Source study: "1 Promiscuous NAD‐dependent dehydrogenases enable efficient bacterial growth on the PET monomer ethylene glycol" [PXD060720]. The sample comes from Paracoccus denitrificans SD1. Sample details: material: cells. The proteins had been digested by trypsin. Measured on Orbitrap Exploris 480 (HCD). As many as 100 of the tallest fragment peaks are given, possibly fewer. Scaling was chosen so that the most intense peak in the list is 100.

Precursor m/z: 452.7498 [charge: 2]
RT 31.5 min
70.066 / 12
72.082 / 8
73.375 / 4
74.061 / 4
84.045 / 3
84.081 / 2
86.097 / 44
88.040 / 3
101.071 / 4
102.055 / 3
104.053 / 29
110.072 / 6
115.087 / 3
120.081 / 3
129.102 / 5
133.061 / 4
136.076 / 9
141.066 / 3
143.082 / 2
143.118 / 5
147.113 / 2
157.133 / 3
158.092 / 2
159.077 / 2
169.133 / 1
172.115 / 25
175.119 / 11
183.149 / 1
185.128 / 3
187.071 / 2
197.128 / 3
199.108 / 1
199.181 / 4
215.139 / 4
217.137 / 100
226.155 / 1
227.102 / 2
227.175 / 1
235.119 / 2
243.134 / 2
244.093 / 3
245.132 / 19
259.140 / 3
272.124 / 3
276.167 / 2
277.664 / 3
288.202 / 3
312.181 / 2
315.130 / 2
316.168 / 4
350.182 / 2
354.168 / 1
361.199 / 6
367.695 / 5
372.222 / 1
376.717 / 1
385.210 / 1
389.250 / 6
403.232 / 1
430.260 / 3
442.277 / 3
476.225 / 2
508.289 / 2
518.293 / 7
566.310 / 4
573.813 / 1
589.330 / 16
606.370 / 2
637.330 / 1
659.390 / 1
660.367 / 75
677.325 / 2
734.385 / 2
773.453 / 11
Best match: MIAAEITR (prob. 99%)
Formula: C38H69N11O12S
Monoisotopic mass: 903.4848 Da
Mass error: +0.3 ppm
Matched intensity: 69%
Protein match: GTPase Era (era, A1AZ38)
Observed mass: 903.485 Da
Identified fragments: 74.061 immonium T | 84.045 immonium E-H2O | 86.097 immonium L/I | 102.055 immonium E | 104.053 immonium M | 115.087 internal-AA-CO | 143.082 internal-AA | 157.133 internal-IA-CO | 158.092 y_1-NH3+ | 175.119 y_1+ | 185.128 internal-IA | 197.128 internal-IT-H2O | 215.139 internal-IT | 217.137 a_2+ | 243.134 internal-EI | 245.132 b_2+ | 259.140 y_2-NH3+ | 272.124 internal-AAE | 276.167 y_2+ | 316.168 b_3+ | 372.222 y_3-NH3+ | 385.210 internal-IAAE | 389.250 y_3+ | 518.293 y_4+ | 589.330 y_5+ | 660.367 y_6+ | 773.453 y_7+